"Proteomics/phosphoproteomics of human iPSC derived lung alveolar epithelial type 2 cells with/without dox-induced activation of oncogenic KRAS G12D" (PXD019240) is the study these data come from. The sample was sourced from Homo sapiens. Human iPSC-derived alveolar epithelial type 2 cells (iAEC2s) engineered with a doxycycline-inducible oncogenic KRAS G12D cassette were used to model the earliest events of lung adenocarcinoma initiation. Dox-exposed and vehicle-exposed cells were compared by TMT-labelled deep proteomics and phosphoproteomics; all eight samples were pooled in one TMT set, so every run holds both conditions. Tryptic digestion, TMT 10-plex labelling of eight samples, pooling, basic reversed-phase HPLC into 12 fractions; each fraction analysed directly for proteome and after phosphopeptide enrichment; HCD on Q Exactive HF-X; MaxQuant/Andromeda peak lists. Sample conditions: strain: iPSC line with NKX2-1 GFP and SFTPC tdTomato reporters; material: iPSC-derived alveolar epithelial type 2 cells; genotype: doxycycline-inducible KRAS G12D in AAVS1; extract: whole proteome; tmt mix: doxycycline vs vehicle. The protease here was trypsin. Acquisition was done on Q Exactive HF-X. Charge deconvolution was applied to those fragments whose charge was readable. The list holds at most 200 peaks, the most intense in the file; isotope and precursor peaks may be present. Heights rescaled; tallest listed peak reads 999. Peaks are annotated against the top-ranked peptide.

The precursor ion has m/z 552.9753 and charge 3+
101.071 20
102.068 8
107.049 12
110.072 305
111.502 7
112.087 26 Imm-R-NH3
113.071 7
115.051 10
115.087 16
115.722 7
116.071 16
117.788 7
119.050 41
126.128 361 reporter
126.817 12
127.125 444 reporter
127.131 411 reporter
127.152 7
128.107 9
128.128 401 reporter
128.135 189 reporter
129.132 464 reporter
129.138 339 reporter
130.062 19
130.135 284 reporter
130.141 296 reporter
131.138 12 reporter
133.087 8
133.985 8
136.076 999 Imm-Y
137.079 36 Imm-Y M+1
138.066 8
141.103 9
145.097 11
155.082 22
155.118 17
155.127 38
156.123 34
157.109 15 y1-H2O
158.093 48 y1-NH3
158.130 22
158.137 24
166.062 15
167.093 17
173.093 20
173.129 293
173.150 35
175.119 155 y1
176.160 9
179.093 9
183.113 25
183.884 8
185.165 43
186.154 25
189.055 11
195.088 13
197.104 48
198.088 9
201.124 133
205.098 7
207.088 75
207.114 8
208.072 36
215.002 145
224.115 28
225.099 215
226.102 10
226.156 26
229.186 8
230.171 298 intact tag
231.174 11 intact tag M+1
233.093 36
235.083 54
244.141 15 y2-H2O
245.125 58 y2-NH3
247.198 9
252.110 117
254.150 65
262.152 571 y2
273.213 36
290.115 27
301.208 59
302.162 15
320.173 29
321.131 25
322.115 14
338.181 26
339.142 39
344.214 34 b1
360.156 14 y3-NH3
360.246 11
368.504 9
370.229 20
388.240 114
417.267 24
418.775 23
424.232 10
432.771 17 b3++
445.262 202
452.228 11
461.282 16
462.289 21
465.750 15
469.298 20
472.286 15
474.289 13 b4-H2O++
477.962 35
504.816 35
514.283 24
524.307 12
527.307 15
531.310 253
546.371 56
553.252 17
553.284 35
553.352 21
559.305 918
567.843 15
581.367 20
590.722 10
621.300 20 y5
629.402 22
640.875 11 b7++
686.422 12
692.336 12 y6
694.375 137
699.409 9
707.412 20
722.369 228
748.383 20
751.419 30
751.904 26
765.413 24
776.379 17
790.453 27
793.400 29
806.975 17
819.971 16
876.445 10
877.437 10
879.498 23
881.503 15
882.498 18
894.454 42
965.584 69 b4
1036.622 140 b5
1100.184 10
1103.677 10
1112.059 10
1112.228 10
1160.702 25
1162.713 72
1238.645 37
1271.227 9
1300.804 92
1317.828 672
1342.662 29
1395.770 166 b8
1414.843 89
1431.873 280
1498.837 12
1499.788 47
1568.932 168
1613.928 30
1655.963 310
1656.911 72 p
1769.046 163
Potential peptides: {"[TMT6plex]-NYK[TMT6plex]TAPFDSR": "firm"}
Calculated monoisotopic mass: 1655.9037 Da
Precursor error: +0.2 ppm
Intensity explained: 45%
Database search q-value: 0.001
From protein: Cytochrome c oxidase subunit 6B1 (COX6B1, P14854)
Neutral mass: 1655.904 Da
Stretches of unproven order: Y2-K3, P6-F7